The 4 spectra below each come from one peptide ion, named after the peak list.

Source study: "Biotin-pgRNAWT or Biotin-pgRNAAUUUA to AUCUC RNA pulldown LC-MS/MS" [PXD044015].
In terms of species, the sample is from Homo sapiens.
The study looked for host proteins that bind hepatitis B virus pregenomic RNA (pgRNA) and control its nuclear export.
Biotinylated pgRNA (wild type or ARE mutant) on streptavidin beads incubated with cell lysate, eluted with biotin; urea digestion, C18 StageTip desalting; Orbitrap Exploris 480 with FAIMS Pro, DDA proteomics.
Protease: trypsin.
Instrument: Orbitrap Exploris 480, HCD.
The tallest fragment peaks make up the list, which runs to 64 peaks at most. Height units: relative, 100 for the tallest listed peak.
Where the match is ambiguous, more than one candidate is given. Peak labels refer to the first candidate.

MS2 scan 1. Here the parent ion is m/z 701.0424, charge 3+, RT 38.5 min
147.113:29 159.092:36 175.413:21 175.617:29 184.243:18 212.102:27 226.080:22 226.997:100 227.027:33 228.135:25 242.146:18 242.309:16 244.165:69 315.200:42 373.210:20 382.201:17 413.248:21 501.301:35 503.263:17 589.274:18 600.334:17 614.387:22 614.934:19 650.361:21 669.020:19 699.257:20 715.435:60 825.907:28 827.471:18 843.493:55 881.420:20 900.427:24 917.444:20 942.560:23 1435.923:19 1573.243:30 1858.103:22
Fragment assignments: y1 = 147.113, b3-H2O = 212.102, VQ internal = 228.135, y2 = 244.165, y3 = 315.200, y8-H2O^2 = 413.248, y5 = 501.301, y6 = 614.387, y7 = 715.435, y8 = 843.493, y9 = 942.560
Proposed sequence: GTAGLSQNSTLEVQTLSVAPK, 0.90
Calculated mass: 2100.1063 Da | Explained intensity: 39%

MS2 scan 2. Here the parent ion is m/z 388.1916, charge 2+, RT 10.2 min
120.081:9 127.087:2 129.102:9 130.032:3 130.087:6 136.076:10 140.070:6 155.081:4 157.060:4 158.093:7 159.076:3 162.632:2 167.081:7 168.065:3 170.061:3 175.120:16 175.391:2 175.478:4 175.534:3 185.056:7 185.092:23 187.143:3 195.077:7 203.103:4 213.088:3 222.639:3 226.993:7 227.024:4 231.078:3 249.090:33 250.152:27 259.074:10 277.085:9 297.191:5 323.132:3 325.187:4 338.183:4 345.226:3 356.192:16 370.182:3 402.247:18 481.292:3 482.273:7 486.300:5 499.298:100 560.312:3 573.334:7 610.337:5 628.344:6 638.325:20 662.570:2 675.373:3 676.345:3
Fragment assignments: PG-CO internal = 127.087, PG internal = 155.081, y1-NH3 = 158.093, y1 = 175.120, b2-CH4SO = 213.088, a2 = 249.090, y5^2 = 250.152, b2-H2O = 259.074, b2 = 277.085, PGGL internal = 325.187, y3 = 345.226, precursor-CH4SO^2 = 356.192, y4 = 402.247, y5-NH3 = 482.273, y5 = 499.298, y6-H2O = 610.337, y6 = 628.344
Proposed sequence: M[+15.9949]EPGGLR, 0.99
Calculated mass: 774.3694 Da | Explained intensity: 58%

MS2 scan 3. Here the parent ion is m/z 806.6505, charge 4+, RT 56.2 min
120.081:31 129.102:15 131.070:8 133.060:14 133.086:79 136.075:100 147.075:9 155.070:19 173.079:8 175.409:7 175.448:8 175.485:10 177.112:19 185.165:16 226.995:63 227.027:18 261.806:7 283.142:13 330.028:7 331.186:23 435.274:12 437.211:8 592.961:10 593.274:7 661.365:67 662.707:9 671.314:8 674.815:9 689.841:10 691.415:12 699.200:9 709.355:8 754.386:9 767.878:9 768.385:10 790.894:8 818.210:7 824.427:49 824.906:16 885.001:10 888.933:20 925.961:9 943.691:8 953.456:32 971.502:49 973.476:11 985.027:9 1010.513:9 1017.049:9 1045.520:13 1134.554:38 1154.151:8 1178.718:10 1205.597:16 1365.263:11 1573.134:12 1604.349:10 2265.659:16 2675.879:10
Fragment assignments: F immonium = 120.081, Y immonium = 136.075, y5^2 = 331.186, y3 = 435.274, b4 = 437.211, b16^3 = 592.961, y5 = 661.365, b12^2 = 689.841, b13-H2O^2 = 709.355, b14^2 = 767.878, b14^2 M+1 = 768.385, y6 = 824.427, b15^2 = 824.906, b16^2 = 888.933, b17^2 = 953.456, y7 = 971.502, b19^2 = 1045.520, y8 = 1134.554, y9 = 1205.597
Proposed sequence: EGIHAQQKEPM[+15.9949]IGVNQELAYFYPELFR, 0.90
Calculated mass: 3222.5808 Da | Explained intensity: 49%

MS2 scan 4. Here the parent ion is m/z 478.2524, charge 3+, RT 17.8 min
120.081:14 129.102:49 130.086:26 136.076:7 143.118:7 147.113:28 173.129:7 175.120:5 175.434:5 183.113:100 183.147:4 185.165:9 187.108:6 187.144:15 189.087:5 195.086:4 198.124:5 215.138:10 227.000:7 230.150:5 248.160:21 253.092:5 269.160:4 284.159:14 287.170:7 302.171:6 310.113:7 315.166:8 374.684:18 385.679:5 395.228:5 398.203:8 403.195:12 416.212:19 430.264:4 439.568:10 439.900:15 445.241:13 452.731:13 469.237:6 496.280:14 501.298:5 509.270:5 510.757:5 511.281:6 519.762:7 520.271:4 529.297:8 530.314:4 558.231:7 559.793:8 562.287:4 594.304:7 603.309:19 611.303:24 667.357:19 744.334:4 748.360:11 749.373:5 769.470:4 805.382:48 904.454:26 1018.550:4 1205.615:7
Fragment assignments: y1-H2O = 129.102, y1-NH3 = 130.086, y1 = 147.113, TLS-H2O internal = 284.159, a3 = 287.170, TLS internal = 302.171, b3 = 315.166, b4-H2O = 398.203, b4 = 416.212, y7^2 = 452.731, y8^2 = 509.270, b5-H2O = 511.281, b5 = 529.297, y9^2 = 559.793, y7 = 904.454
Proposed sequence: KGETLSQEEQRK, 0.90
Calculated mass: 1431.7318 Da | Explained intensity: 30%